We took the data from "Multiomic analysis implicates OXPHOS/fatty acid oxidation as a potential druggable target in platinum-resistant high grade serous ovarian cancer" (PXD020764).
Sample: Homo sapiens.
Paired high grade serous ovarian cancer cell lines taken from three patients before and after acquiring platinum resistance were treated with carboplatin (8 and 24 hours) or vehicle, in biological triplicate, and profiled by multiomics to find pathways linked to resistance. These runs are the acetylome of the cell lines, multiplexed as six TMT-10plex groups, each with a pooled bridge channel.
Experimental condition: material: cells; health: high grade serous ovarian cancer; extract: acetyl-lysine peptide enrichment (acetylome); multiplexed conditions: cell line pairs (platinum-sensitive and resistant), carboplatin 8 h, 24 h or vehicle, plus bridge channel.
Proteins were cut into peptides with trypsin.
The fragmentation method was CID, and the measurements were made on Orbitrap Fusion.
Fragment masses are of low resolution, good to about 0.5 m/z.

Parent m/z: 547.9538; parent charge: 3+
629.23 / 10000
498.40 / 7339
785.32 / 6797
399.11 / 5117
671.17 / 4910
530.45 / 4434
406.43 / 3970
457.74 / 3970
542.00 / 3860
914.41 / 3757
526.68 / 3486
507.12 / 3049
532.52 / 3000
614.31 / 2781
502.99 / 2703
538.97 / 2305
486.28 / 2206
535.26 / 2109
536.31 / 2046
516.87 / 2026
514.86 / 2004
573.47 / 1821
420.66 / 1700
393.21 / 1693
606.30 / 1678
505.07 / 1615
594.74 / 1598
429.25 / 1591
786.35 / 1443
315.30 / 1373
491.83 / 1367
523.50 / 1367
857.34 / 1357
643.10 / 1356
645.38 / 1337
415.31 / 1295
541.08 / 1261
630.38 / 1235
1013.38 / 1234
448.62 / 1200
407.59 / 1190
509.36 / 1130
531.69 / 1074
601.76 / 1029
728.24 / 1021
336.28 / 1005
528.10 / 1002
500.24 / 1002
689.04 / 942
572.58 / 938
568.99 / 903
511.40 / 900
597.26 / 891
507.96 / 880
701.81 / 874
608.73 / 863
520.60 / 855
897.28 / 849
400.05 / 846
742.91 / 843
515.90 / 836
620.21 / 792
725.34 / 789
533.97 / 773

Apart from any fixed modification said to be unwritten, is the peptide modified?
Yes, the peptide is modified: a TMT 6/10/11-plex tag on the N-terminus.

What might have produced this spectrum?
1. [+229.1629]-AQANGWGVMVSHR (very high, 99%)

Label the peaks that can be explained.
393.21 y7++, 399.11 y3+, 400.05 y3+ isotope, 429.25 b2+ or b6++, 457.74 b7++, 486.28 y8++, 498.40 b8-H2O++ or y4+, 500.24 b3+, 507.12 b8++, 514.86 y9++, 542.00 prec-H2O+++, 597.26 b4-NH3+, 614.31 b4+, 629.23 y5+, 630.38 y5+ isotope, 671.17 y12++ or b5+, 725.34 b12-H2O++, 728.24 y6+, 785.32 y7+, 786.35 y7+ isotope, 857.34 b6+, 914.41 b7+, 1013.38 b8+

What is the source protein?
Alpha-enolase (ENO1, P06733), residues 360 to 372.